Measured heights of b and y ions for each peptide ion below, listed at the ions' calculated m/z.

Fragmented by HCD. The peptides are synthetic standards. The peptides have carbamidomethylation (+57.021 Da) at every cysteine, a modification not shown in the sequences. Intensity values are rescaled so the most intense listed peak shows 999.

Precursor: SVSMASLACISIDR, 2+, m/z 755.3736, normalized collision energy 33
175.119 350 y1
187.108 360 b2
274.140 420 b3
290.146 100 y2
403.230 90 y3
405.180 40 b4
474.253 20 y8^2+
476.217 50 b5
490.262 340 y4
553.287 50 y10^2+
563.249 20 b6
603.346 170 y5
676.333 10 b7
747.371 20 b8
763.377 549 y6
834.414 999 y7
947.498 380 y8
1034.530 889 y9
1105.567 599 y10
1236.608 120 y11
1323.640 350 y12

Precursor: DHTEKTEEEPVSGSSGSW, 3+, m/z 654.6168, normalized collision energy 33
205.097 999 y1
253.093 500 b2
292.129 430 y2
349.151 40 y3
354.141 100 b3
436.183 20 y4
483.183 70 b4
485.709 20 b8^2+
523.215 20 y5
550.231 100 b9^2+
598.757 220 b10^2+
611.278 30 b5
648.291 130 b11^2+
667.268 10 y7
691.807 60 b12^2+
712.326 20 b6
720.318 40 b13^2+
763.834 20 b14^2+
835.861 10 b16^2+
841.369 20 b7
863.389 10 y9
879.377 10 b17^2+
970.411 30 b8
1099.454 120 b9
1295.575 20 b11

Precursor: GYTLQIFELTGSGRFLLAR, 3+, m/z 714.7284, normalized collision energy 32
175.119 100 y1
221.092 140 b2
322.140 190 b3
435.224 30 b4
488.788 90 y9^2+
539.312 60 y10^2+
595.854 160 y11^2+
660.375 180 y12^2+
733.909 779 y13^2+
790.451 729 y14^2+
854.481 999 y15^2+
911.023 320 y16^2+
961.547 290 y17^2+

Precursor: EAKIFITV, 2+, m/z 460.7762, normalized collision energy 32
118.086 609 y1
201.087 20 b2
219.134 999 y2
329.182 80 b3
396.255 80 y7^2+
442.266 180 b4
589.334 330 b5
702.419 200 b6
720.465 20 y6
803.466 70 b7

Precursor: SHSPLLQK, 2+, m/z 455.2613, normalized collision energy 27
147.113 160 y1
225.098 999 b2
275.171 110 y2
312.130 290 b3
318.179 20 b6^2+
388.255 90 y3
411.745 230 y7^2+
501.340 20 y4
522.267 140 b5
598.392 440 y5
635.351 130 b6
685.424 849 y6
763.410 80 b7

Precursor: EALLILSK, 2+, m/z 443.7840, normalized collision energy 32
147.113 260 y1
201.087 210 b2
234.145 999 y2
287.202 20 y5^2+
314.171 50 b3
347.229 989 y3
460.313 949 y4
573.397 619 y5
686.481 240 y6
757.518 40 y7

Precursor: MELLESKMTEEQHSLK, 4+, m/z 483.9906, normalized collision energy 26
147.113 129 y1
260.197 24 y2
261.090 552 b2
306.677 59 y5^2+
347.229 94 y3
371.198 35 y6^2+
374.174 129 b3
435.719 94 y7^2+
439.887 259 y11^3+
481.738 35 b8^2+
482.901 176 y12^3+
484.288 482 y4
486.243 165 y8^2+
487.258 24 b4
520.596 470 y13^3+
551.763 223 y9^2+
558.291 870 y14^3+
601.305 376 y15^3+
612.346 106 y5
615.811 118 y10^2+
616.301 71 b5
659.327 458 y11^2+
661.304 141 b11^2+
723.848 999 y12^2+
725.334 35 b12^2+
741.389 94 y6
780.390 752 y13^2+
836.932 24 y14^2+
870.432 59 y7
971.479 94 y8
1102.520 35 y9

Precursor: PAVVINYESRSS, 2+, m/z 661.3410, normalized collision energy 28
169.097 829 b2
193.082 10 y2
268.166 999 b3
349.183 30 y3
367.234 699 b4
436.215 150 y4
478.228 10 y8^2+
480.318 180 b5
565.258 150 y5
594.361 50 b6
608.820 90 b11^2+
728.321 240 y6
757.424 20 b7
842.364 719 y7
886.467 10 b8
955.448 839 y8
1054.516 569 y9
1153.585 300 y10
1224.622 120 y11

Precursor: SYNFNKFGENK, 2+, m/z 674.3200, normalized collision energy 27
147.113 190 y1
251.103 529 b2
261.156 549 y2
365.146 340 b3
390.198 60 y3
418.717 20 y7^2+
447.220 300 y4
492.251 90 y8^2+
512.214 110 b4
549.272 999 y9^2+
594.288 410 y5
626.257 60 b5
630.804 240 y10^2+
722.383 180 y6
754.352 30 b6
836.426 360 y7
901.420 90 b7
958.442 30 b8
983.495 330 y8
1087.484 140 b9
1097.537 390 y9
1201.527 60 b10

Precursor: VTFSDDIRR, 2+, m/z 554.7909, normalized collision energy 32
175.119 589 y1
201.123 519 b2
280.169 519 y4^2+
331.220 40 y2
337.683 60 y5^2+
348.192 10 b3
381.199 120 y6^2+
435.224 30 b4
444.304 380 y3
454.733 669 y7^2+
505.257 999 y8^2+
550.251 50 b5
559.331 240 y4
665.278 70 b6
674.358 70 y5
761.390 160 y6
908.458 380 y7
934.463 200 b8
1009.506 50 y8

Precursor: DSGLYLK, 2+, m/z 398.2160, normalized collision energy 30
147.113 519 y1
203.066 300 b2
260.088 80 b3
260.197 529 y2
268.676 30 y4^2+
340.703 40 y6^2+
373.172 50 b4
423.260 589 y3
536.344 280 y4
593.366 999 y5
680.398 180 y6

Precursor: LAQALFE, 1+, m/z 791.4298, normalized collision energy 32
148.060 20 y1
185.128 260 b2
295.129 230 y2
313.187 999 b3
384.224 899 b4
408.213 30 y3
497.308 170 b5
607.309 20 y5
644.377 30 b6

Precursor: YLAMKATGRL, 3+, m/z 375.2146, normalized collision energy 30
132.102 190 y1
277.155 90 b2
323.206 410 y6^2+
345.224 100 y3
348.192 40 b3
388.726 200 y7^2+
424.245 400 y8^2+
446.272 400 y4
480.787 190 y9^2+
517.309 999 y5
645.404 579 y6
776.445 150 y7
847.482 30 y8